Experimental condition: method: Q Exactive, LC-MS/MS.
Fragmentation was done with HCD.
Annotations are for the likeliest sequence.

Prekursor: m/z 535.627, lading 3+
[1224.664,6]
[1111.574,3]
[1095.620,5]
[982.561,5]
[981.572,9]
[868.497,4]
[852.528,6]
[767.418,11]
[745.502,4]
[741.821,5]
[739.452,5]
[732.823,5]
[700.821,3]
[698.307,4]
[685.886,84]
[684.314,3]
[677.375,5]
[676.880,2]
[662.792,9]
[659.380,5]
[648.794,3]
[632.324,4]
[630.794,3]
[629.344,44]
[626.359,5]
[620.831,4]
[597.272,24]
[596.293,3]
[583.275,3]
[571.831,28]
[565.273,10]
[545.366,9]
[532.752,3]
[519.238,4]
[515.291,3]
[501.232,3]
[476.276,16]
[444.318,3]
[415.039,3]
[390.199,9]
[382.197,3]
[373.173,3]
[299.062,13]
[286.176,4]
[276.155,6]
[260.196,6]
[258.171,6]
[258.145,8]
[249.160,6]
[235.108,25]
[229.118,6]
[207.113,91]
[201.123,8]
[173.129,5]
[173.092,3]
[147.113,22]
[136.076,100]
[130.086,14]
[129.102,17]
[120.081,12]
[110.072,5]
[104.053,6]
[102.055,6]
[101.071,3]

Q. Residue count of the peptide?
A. Number of residues: 13.

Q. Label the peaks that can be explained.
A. y1 147.11; y2 276.16; y3 390.20; y4 519.24; y5 632.32; y8^2 515.29; y9^2 571.83; y10^2 629.34; y11^2 685.89; y12^2 767.42; b2 235.11; y1-18 129.10; y1-17 130.09; y2-18 258.15; y3-17 373.17; y4-18 501.23; y10-17^2 620.83; y11-18^2 676.88; y11-17^2 677.38; a2 207.11; LD-28 internal 201.12; LD internal 229.12; Imm-Q 101.07; Imm-E 102.06; Imm-Y 136.08

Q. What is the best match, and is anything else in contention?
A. AYLDLQRILENEK
How sure: 0.99
Alternative assignments: none close